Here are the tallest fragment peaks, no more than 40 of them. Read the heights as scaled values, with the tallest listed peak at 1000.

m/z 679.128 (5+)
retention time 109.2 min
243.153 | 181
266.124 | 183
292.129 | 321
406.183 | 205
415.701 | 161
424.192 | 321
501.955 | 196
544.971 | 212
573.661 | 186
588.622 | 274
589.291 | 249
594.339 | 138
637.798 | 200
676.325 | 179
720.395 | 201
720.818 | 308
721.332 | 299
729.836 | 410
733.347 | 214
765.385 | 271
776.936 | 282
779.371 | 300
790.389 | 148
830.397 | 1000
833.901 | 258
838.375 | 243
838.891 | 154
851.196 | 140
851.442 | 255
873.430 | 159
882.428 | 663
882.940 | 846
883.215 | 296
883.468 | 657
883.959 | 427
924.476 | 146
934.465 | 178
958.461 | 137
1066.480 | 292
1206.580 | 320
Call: GHASAPYFGKEEPSVAPSSTGKTFQPGSWMPR
Confidence: 90%
Calculated mass: 3390.6092 Da
Cleavages seen: 14 of 31
From protein: NADH dehydrogenase [ubiquinone] 1 alpha subcomplex assembly factor 2 (NDUFAF2, Q8N183)
Position in protein: 131-162
Measured neutral mass: 3390.604 Da
Residues whose order the peaks leave open: G1-A3, S4-A5, P6-E12, P13-S14, S19-K22, T23-F24, W29-R32
Peak assignments: 266.124 (b3), 406.183 (b5-H2O), 415.701 (y7^2), 424.192 (b5), 588.622 (y16^3), 589.291 (y4), 637.798 (b12^2), 676.325 (y5), 720.818 (b14-H2O^2), 721.332 (b14-NH3^2), 729.836 (b14^2), 733.347 (y6), 779.371 (b15^2), 790.389 (y14^2), 830.397 (y7), 833.901 (y15^2), 873.430 (y16-H2O^2), 882.428 (y16^2), 958.461 (y8), 1206.580 (y10)

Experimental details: Species in the dataset: Homo sapiens and Mus musculus. Enzymatic digestion was performed using trypsin. Data were collected on Q Exactive.